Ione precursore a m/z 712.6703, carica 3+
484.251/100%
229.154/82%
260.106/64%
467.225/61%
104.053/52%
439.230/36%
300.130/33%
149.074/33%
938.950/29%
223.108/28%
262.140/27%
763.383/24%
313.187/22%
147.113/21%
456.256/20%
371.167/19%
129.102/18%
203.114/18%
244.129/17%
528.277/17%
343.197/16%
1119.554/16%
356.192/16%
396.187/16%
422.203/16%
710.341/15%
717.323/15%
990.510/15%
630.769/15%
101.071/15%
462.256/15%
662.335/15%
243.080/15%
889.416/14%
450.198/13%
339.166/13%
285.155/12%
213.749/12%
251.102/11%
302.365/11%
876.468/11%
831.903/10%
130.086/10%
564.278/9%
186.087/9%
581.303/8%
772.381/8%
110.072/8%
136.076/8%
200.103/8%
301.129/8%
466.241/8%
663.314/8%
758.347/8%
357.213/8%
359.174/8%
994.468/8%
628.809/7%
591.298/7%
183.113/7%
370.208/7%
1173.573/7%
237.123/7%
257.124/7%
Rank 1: MQVDKDYHENLTAESIDK
Confidence: 0.99
Other possibilities: nothing close
Mods: none | Share of listed intensity explained: 42% | Bonds covered: 14 of 17 | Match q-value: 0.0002 | Measured neutral mass: 2134.989 Da | Cleavage: one end was not made by the enzyme
Fragment annotation: 101.071 [Q immonium] | 104.053 [M immonium] | 110.072 [H immonium] | 129.102 [y1-H2O] | 130.086 [y1-NH3] | 136.076 [Y immonium] | 147.113 [y1] | 243.080 [b2-NH3] | 244.129 [y2-H2O] | 260.106 [b2] | 262.140 [y2] | 343.197 [int. VDK] | 357.213 [y3-H2O] | 359.174 [b3] | 462.256 [y4] | 591.298 [y5] | 628.809 [y11 2+] | 630.769 [b10 2+] | 662.335 [y6] | 710.341 [y12 2+] | 717.323 [b6] | 763.383 [y7] | 831.903 [y14 2+] | 876.468 [y8] | 889.416 [y15 2+] | 938.950 [y16 2+] | 990.510 [y9] | 994.468 [y17-NH3 2+] | 1119.554 [y10]

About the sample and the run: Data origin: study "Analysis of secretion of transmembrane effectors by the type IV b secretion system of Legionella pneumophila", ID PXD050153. The sample was obtained from Legionella pneumophila. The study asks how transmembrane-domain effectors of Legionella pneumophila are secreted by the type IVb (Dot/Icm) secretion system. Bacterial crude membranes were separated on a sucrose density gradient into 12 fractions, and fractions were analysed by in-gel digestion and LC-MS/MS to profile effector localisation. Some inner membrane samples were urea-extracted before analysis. The peptides result from digestion with trypsin. Which instrument and fragmentation? Q Exactive and HCD.